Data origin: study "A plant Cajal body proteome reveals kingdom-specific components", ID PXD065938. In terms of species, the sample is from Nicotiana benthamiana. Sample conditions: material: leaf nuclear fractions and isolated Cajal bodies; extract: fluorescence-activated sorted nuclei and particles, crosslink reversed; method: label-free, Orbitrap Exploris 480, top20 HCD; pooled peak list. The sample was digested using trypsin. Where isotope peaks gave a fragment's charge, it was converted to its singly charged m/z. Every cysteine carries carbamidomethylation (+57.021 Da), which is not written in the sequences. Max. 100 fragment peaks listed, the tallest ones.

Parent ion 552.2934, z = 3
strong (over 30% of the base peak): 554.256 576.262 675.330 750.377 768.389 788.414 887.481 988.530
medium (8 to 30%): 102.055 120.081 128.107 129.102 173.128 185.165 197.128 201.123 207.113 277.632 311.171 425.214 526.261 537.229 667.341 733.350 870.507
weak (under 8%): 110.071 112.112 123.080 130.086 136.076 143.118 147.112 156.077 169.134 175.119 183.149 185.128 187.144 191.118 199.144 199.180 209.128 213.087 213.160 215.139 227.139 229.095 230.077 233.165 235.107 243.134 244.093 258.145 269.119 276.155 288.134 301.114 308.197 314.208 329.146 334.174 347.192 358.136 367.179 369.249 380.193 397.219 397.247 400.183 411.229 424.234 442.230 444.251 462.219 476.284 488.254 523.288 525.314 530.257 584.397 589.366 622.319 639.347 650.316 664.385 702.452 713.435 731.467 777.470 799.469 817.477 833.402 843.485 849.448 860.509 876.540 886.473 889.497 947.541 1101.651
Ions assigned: {"554.256": "b5", "788.414": "y7", "675.330": "y6", "750.377": "b7-H2O", "988.530": "y9", "576.262": "y5", "768.389": "b7", "887.481": "y8", "425.214": "b4", "173.128": "internal TV-CO", "185.165": "internal VL-CO", "667.341": "b6", "129.102": "y1-H2O", "311.171": "b3", "537.229": "b5-NH3", "197.128": "b2", "201.123": "internal TV", "526.261": "a5", "102.055": "imm. E", "213.160": "internal VL", "462.219": "y4", "147.112": "y1", "347.192": "y3", "849.448": "b8-H2O", "258.145": "y2-H2O", "301.114": "internal NDA", "397.219": "a4", "215.139": "internal IT", "276.155": "y2", "244.093": "internal NE", "314.208": "internal ITV", "130.086": "y1-NH3", "329.146": "internal VND", "650.316": "b6-NH3", "187.144": "internal IT-CO", "442.230": "internal LVND", "639.347": "a6", "230.077": "internal ND", "358.136": "internal NNE", "243.134": "internal EI", "169.134": "a2", "112.112": "a1", "400.183": "internal VNDA", "229.095": "internal NN"}
Sequence: (+26)-IGNNEITVLVNDAEK (0.85) or other (0.15)
Modified residues: an acetaldehyde adduct on the N-terminus; Intensity explained: 75%; From protein: ATP synthase epsilon chain, chloroplastic (atpE, Q3C1J6); Observed mass: 1653.858 Da; Order not fixed by the main ion series: I1-G2